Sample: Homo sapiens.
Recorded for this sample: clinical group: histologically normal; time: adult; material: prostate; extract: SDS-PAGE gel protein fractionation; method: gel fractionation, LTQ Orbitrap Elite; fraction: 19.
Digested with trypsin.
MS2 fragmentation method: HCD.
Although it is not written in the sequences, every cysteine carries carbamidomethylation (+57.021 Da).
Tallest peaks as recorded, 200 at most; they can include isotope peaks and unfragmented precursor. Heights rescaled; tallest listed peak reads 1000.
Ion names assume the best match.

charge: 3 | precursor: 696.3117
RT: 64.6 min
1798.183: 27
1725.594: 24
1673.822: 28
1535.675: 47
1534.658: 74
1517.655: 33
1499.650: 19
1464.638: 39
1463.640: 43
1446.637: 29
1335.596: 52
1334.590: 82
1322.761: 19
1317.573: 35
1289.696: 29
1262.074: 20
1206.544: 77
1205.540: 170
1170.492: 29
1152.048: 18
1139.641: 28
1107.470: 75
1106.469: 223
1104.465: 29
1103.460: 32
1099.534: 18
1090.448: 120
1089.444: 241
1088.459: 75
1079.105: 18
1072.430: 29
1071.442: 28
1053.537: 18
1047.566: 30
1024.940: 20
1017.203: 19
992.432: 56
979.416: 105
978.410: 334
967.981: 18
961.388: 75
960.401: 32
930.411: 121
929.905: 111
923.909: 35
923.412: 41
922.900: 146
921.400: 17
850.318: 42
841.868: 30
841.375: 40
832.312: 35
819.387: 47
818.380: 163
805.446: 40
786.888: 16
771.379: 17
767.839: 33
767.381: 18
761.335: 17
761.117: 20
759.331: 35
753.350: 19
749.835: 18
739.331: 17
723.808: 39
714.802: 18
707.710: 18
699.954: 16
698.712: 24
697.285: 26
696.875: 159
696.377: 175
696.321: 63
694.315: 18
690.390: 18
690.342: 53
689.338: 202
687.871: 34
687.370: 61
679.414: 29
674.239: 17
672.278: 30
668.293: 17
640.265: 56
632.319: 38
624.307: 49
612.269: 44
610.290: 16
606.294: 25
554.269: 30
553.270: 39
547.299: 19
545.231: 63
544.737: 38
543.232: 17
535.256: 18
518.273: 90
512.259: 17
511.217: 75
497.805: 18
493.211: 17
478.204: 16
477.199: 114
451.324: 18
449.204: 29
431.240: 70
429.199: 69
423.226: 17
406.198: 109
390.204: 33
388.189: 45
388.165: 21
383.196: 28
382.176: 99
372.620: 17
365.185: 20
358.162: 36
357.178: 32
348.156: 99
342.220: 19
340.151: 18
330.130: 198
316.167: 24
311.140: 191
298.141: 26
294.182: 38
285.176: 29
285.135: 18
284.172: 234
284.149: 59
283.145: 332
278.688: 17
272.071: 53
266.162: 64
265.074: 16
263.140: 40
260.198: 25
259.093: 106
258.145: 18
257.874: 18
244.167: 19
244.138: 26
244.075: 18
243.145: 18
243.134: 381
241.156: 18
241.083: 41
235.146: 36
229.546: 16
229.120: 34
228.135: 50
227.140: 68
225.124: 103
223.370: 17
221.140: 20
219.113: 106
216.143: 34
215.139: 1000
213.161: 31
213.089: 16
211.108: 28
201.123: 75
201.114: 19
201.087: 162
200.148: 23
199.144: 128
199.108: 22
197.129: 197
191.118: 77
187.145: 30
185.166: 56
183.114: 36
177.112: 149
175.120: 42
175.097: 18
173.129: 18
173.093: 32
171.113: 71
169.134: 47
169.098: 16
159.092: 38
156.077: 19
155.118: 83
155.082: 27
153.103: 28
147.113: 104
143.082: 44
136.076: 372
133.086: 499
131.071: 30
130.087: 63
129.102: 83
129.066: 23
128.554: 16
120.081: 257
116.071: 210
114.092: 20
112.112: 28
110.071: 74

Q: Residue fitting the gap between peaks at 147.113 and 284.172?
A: A gap of 137.059 fits histidine (H), residue mass 137.059.

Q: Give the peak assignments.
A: y1 at 147.113 | y2 at 284.172 | y3 at 431.240 | y4 at 518.273 | y5 at 632.319 | y6 at 689.338 | y7 at 818.380 | y8 at 978.410 | y9 at 1106.469 | y10 at 1205.540 | y11 at 1334.590 | y13 at 1534.658 | y13++ at 767.839 | y14++ at 841.375 | y15++ at 922.900 | b2 at 243.134 | b3 at 406.198 | b4 at 553.270 | b5 at 624.307 | b6 at 753.350 | y1-H2O at 129.102 | y1-NH3 at 130.087 | y2-H2O at 266.162 | y8-H2O at 960.401 | y8-NH3 at 961.388 | y9-H2O at 1088.459 | y9-NH3 at 1089.444 | y9-H2O++ at 544.737 | y9-NH3++ at 545.231 | y12-NH3++ at 723.808 | b2-H2O at 225.124 | b3-H2O at 388.189 | b4-H2O at 535.256 | b5-H2O at 606.294 | a1 at 116.071 | a2 at 215.139 | int(AE-CO) at 173.093 | int(FA-CO) at 191.118 | int(AE) at 201.087 | int(EV-CO) at 201.123 | int(EV-H2O) at 211.108 | int(FA) at 219.113 | int(VQ) at 228.135 | int(EV) at 229.120 | int(VY-CO) at 235.146 | int(EE-H2O) at 241.083 | int(EE) at 259.093 | int(VY) at 263.140 | int(YF-CO) at 283.145 | int(FH) at 285.135 | int(YF) at 311.140 | int(AEE) at 330.130 | int(EEV-H2O) at 340.151 | int(FAE) at 348.156 | int(EVQ) at 357.178 | int(EEV) at 358.162 | int(YFA) at 382.176 | int(VQC) at 388.165 | int(AEEV) at 429.199 | int(FAEE) at 477.199 | int(YFAE) at 511.217 | imm(H) at 110.071 | imm(F) at 120.081 | imm(Y) at 136.076 | a2 isotope at 216.143 | b2 isotope at 244.138 | int(YF-CO) isotope at 284.149 | y2 isotope at 285.176 | int(FAEE) isotope at 478.204 | b4 isotope at 554.269 | y6 isotope at 690.342 | y7 isotope at 819.387 | y8 isotope at 979.416 | y9-NH3 isotope at 1090.448 | y9 isotope at 1107.470 | y10 isotope at 1206.544 | y11 isotope at 1335.596

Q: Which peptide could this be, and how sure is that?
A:
  [Acetyl]-TVYFAEEVQCEGNSFHK (almost certain, 99%)

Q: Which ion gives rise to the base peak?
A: The peak at m/z 215.139 comes from a2, that is, the first 2 residues (TV), charge 1+, minus CO.

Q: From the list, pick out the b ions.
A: b2, b3, b4, b5 and b6.

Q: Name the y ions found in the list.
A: y1, y2, y3, y4, y5, y6, y7, y8, y9, y10, y11, y13, y14 and y15.

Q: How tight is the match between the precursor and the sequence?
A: Expected m/z 696.3107; deviation +1.5 ppm.